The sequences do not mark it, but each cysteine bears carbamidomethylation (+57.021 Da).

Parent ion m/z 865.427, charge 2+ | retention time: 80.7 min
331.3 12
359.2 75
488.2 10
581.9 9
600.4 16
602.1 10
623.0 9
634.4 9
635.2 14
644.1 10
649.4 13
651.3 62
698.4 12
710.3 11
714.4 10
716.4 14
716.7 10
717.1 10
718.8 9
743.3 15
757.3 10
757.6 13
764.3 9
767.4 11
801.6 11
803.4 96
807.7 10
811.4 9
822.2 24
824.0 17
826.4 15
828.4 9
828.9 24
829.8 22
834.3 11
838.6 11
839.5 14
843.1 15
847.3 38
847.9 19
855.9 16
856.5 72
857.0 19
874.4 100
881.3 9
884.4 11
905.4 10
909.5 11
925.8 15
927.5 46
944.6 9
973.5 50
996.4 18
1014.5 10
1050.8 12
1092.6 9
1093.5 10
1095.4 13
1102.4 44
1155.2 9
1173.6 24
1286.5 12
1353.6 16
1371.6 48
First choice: LLGCLAEVASNNEPSR (0.99)
Modifications: only the fixed ones | Theoretical neutral mass: 1728.8465 Da | Bonds covered: 9 of 15 | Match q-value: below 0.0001 | Protein match: Cysteinyl-tRNA ligase anticodon binding domain-containing protein (AB1Y20_007417, A0AB34IW13) | Protein's organism: Prymnesium parvum | Stretches of unproven order: L1-C4, P14-R16
Peak identities:
331.3 12 ?
359.2 75 y3
488.2 10 y4
581.9 9 ?
600.4 16 a6
602.1 10 ?
623.0 9 ?
634.4 9 ?
635.2 14 ?
644.1 10 y12^2+
649.4 13 ?
651.3 62 ?
698.4 12 y6-18
710.3 11 ?
714.4 10 ?
716.4 14 y6
716.7 10 ?
717.1 10 ?
718.8 9 ?
743.3 15 ?
757.3 10 b7
757.6 13 ?
764.3 9 ?
767.4 11 ?
801.6 11 ?
803.4 96 y7
807.7 10 ?
811.4 9 ?
822.2 24 ?
824.0 17 ?
826.4 15 ?
828.4 9 ?
828.9 24 ?
829.8 22 ?
834.3 11 ?
838.6 11 ?
839.5 14 ?
843.1 15 ?
847.3 38 ?
847.9 19 ?
855.9 16 ?
856.5 72 ?
857.0 19 ?
874.4 100 y8
881.3 9 ?
884.4 11 ?
905.4 10 ?
909.5 11 b9-18
925.8 15 ?
927.5 46 b9
944.6 9 ?
973.5 50 y9
996.4 18 ?
1014.5 10 b10
1050.8 12 ?
1092.6 9 ?
1093.5 10 ?
1095.4 13 ?
1102.4 44 y10
1155.2 9 ?
1173.6 24 y11
1286.5 12 ?
1353.6 16 b13-18
1371.6 48 b13

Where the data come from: Origin (species): Prymnesium parvum. Sample details: strain: 12B1; material: lyophilized cell pellet; extract: tryptic peptides (urea/SDS lysate). Digestion: trypsin. Spectra from Orbitrap Fusion, fragmentation method CID. MS2 resolution: low (0.5 m/z tolerance).